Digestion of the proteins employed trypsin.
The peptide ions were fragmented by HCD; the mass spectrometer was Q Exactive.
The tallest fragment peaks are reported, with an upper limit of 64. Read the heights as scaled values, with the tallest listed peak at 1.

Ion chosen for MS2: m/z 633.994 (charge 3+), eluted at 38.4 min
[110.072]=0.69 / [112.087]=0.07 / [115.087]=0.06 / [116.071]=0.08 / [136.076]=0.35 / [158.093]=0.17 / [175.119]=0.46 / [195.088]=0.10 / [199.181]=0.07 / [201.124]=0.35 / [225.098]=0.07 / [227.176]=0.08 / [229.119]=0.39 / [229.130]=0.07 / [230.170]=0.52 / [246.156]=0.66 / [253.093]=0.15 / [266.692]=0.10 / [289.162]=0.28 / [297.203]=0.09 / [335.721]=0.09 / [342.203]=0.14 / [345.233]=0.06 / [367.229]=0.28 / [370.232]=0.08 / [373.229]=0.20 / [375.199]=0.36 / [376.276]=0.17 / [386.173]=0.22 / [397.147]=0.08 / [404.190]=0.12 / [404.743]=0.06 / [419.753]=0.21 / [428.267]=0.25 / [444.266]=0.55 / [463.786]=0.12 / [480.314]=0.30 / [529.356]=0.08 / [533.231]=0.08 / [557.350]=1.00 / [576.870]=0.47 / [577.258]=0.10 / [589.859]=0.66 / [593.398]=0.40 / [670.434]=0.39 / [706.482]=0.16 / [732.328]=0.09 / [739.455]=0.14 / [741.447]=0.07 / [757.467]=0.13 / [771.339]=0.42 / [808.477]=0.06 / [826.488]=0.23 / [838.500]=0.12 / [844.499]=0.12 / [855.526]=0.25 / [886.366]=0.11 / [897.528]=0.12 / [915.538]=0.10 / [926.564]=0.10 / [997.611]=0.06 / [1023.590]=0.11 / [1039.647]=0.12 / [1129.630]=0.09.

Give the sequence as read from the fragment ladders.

The precursor, m/z 633.994 with charge state 3+, has neutral mass 1898.960 Da.

Start at 19.018 (water plus a proton) and follow the y series from the C-terminus:
y1 175.119: +156.101 = R
y2 246.156: +71.037 = A
y3 375.199: +129.043 = E
y5 577.258: +202.059 = a gap, perhaps A + M, or D + S
y7 771.339: +194.081 = a gap, perhaps G + H
y8 886.366: +115.027 = D
The last y ion falls 1013.60 short of MH+, which corresponds to a gap that this step does not resolve

From the N-terminus, the b series, with one proton (1.007) as its origin:
b1 373.229: +372.222 = E(+14.02) with the terminal +229.16
b2 444.266: +71.037 = A
b3 557.350: +113.084 = L/I
b4 670.434: +113.084 = L/I
b5 757.467: +87.033 = S
b6 844.499: +87.032 = S
b7 915.538: +71.039 = A
b9 1129.630: +214.092 = a gap, perhaps D + V

Given the precursor mass, the b ion at 915.538 and the y ion at 886.366 break bonds that are 99.07 apart: V

From these steps alone: (tmt)-E(me)ALLSSAVD<194.081><202.059>EAR. L is written for L/I.

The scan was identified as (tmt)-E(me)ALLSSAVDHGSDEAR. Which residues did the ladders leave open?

- HG: calculated 194.080, observed 194.081
- SD: calculated 202.059, observed 202.059
Calculated mass 1898.954 Da; observed 1898.960 Da.

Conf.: highly likely
Peak identities: immonium H = 110.07, immonium R-NH3 = 112.09, y1-NH3 = 158.09, y1 = 175.12, int(HG) = 195.09, int(LL-CO) = 199.18, int(LS) = 201.12, int(DH-CO) = 225.10, int(LL) = 227.18, y2-NH3 = 229.13, tag ion = 230.17, y2 = 246.16, int(DH) = 253.09, a1 = 345.23, b1 = 373.23, y3 = 375.20, y7(2+) = 386.17, int(DHGS) = 397.15, b2 = 444.27, a3 = 529.36, b3 = 557.35, y5 = 577.26, b4 = 670.43, b5-H2O = 739.46, b5 = 757.47, y7 = 771.34, b6-H2O = 826.49, b6 = 844.50, y8 = 886.37, b7-H2O = 897.53, b7 = 915.54, b9 = 1129.63